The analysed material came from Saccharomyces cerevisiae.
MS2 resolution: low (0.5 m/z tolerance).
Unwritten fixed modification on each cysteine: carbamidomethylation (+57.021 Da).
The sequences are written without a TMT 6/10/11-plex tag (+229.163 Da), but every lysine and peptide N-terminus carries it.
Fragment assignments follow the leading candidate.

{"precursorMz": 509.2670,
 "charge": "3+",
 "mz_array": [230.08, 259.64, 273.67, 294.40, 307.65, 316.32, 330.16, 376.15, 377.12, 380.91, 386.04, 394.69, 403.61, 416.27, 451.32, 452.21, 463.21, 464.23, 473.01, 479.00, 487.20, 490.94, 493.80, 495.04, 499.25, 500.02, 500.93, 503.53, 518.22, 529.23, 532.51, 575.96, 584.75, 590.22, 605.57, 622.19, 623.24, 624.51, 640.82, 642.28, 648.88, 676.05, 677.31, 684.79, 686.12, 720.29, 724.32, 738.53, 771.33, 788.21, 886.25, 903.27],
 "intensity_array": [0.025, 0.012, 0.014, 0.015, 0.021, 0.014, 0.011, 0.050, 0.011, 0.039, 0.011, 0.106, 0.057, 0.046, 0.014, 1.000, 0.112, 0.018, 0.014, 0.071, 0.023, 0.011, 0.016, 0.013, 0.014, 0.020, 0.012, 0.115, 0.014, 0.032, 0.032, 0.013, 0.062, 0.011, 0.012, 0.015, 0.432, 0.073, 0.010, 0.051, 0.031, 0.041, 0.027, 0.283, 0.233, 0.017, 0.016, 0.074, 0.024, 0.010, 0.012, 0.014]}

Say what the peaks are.
376.15: y1, 377.12: y1 isotope, 394.69: b4++, 452.21: b5++, 463.21: y2, 464.23: y2 isotope, 503.53: p-H2O+++, 529.23: b2-NH3, 532.51: b6++, 623.24: y3, 642.28: b3-NH3, 771.33: b4-NH3

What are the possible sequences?
  RCIEDCSK (prob. 99%)

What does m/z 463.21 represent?
Peak at m/z 463.21, assigned y2: the last 2 residues (SK), charge 1+.

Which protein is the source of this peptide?
Hsp70/Hsp90 co-chaperone CNS1 (CNS1, P33313), residues 139 to 146.

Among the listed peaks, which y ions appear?
y1, y2 and y3.